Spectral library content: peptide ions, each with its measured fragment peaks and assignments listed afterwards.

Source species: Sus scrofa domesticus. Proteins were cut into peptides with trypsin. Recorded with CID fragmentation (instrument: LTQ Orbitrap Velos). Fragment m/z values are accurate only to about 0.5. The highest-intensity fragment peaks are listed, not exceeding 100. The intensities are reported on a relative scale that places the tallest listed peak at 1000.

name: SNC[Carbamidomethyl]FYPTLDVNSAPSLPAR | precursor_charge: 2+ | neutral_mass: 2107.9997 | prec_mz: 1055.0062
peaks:
pic 329.2 / 31 | pic 335.5 / 24 | pic 343.3 / 136 y3 | pic 345.0 / 21 | pic 354.4 / 23 |
pic 375.2 / 23 | pic 378.1 / 23 | pic 416.1 / 19 | pic 456.2 / 17 | pic 480.1 / 28 |
pic 491.2 / 71 b4-H2O | pic 492.2 / 16 | pic 509.3 / 26 b4 | pic 514.4 / 23 | pic 526.2 / 16 |
pic 540.2 / 50 | pic 551.3 / 15 | pic 563.8 / 50 | pic 577.2 / 32 | pic 581.0 / 32 |
pic 582.1 / 18 | pic 594.1 / 20 | pic 606.4 / 36 | pic 623.5 / 43 | pic 627.7 / 26 |
pic 640.4 / 358 y6 | pic 641.4 / 77 y6 isotope | pic 642.0 / 15 | pic 648.5 / 32 | pic 654.3 / 29 b5-H2O |
pic 655.2 / 81 b5-NH3 | pic 656.3 / 21 b5-NH3 isotope | pic 672.3 / 97 b5 | pic 711.4 / 27 y7 | pic 723.4 / 30 |
pic 726.3 / 48 | pic 727.3 / 23 | pic 780.9 / 14 | pic 798.4 / 80 y8 | pic 801.1 / 73 y15 2+ |
pic 815.6 / 17 | pic 852.6 / 14 | pic 853.5 / 27 | pic 877.1 / 35 | pic 912.5 / 196 y9 |
pic 913.5 / 85 y9 isotope | pic 936.7 / 26 | pic 953.1 / 58 | pic 954.5 / 28 y17 2+ | pic 958.6 / 43 |
pic 978.8 / 61 | pic 983.7 / 63 | pic 1005.4 / 30 | pic 1011.6 / 71 | pic 1012.6 / 51 |
pic 1014.3 / 18 | pic 1062.6 / 18 | pic 1072.2 / 14 | pic 1078.3 / 57 | pic 1080.5 / 114 b9-H2O |
pic 1099.6 / 74 | pic 1108.5 / 25 y11-H2O | pic 1126.7 / 316 y11 | pic 1127.6 / 35 y11 isotope | pic 1128.5 / 24 |
pic 1132.0 / 28 | pic 1170.4 / 29 | pic 1179.8 / 29 | pic 1180.7 / 52 | pic 1197.5 / 38 b10 |
pic 1198.7 / 18 | pic 1239.8 / 21 y12 | pic 1258.2 / 13 | pic 1340.7 / 39 y13 | pic 1380.6 / 34 b12-H2O |
pic 1398.5 / 75 b12 | pic 1399.5 / 19 b12 isotope | pic 1400.6 / 15 | pic 1420.0 / 70 | pic 1420.7 / 54 y14-NH3 |
pic 1421.7 / 86 | pic 1425.8 / 19 | pic 1435.8 / 53 | pic 1437.8 / 1000 y14 | pic 1438.9 / 173 y14 isotope |
pic 1439.7 / 36 | pic 1451.9 / 44 | pic 1452.6 / 77 b13-NH3 | pic 1453.7 / 106 | pic 1460.2 / 17 |
pic 1469.7 / 203 b13 | pic 1470.8 / 60 b13 isotope | pic 1527.6 / 35 | pic 1582.9 / 14 y15-H2O | pic 1601.0 / 235 y15 |
pic 1601.9 / 32 y15 isotope | pic 1610.9 / 17 | pic 1654.8 / 18 | pic 1713.8 / 22 | pic 1767.8 / 127
Match probability: 99%

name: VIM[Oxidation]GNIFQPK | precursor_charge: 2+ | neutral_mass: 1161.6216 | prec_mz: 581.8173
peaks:
pic 185.1 / 187 a2 | pic 213.1 / 196 b2 | pic 219.1 / 111 | pic 226.2 / 104 y2-H2O | pic 244.2 / 424 y2 |
pic 258.2 / 106 | pic 289.2 / 108 | pic 339.3 / 105 | pic 346.0 / 106 | pic 348.3 / 162 |
pic 349.3 / 138 | pic 354.4 / 146 | pic 355.3 / 115 | pic 360.2 / 412 b3 | pic 372.3 / 177 y3 |
pic 409.3 / 109 | pic 419.3 / 94 | pic 442.4 / 156 | pic 443.8 / 211 | pic 444.4 / 126 |
pic 446.4 / 146 | pic 448.3 / 102 | pic 453.5 / 94 | pic 467.4 / 185 | pic 475.8 / 938 y8 2+ |
pic 485.4 / 211 | pic 487.3 / 676 | pic 488.2 / 160 | pic 489.3 / 114 | pic 509.5 / 103 |
pic 513.7 / 178 | pic 514.4 / 140 | pic 517.4 / 345 | pic 518.4 / 158 | pic 519.2 / 757 y4 |
pic 520.3 / 231 y4 isotope | pic 528.9 / 127 | pic 531.1 / 202 | pic 532.3 / 472 y9 2+ | pic 535.3 / 98 |
pic 537.5 / 186 | pic 539.3 / 440 | pic 540.3 / 213 | pic 541.3 / 261 | pic 542.5 / 99 |
pic 544.5 / 99 | pic 546.1 / 303 | pic 547.3 / 168 | pic 548.5 / 112 | pic 549.9 / 426 |
pic 552.2 / 182 | pic 555.1 / 270 | pic 556.4 / 111 | pic 557.4 / 118 | pic 586.4 / 175 |
pic 587.3 / 140 | pic 605.5 / 123 | pic 627.3 / 248 b6-NH3 | pic 632.5 / 258 | pic 644.4 / 123 b6 |
pic 645.4 / 94 | pic 657.6 / 115 | pic 663.5 / 316 | pic 664.6 / 115 | pic 665.7 / 101 |
pic 667.7 / 101 | pic 668.5 / 151 | pic 670.5 / 101 | pic 674.4 / 346 | pic 675.5 / 167 |
pic 691.3 / 109 | pic 698.7 / 96 | pic 699.5 / 180 | pic 700.2 / 250 | pic 703.4 / 100 |
pic 704.5 / 104 | pic 706.5 / 123 | pic 707.4 / 103 | pic 714.5 / 369 | pic 715.5 / 193 |
pic 719.7 / 158 | pic 746.4 / 134 y6 | pic 755.5 / 101 | pic 758.1 / 154 | pic 759.4 / 101 |
pic 771.2 / 249 | pic 774.4 / 112 | pic 789.4 / 153 | pic 791.5 / 138 b7 | pic 803.5 / 880 y7 |
pic 804.5 / 436 y7 isotope | pic 806.9 / 103 | pic 813.5 / 118 | pic 869.6 / 126 | pic 870.5 / 179 |
pic 902.5 / 125 | pic 919.4 / 421 b8 | pic 920.5 / 188 b8 isotope | pic 950.5 / 1000 y8 | pic 951.5 / 255 y8 isotope
Match probability: 99%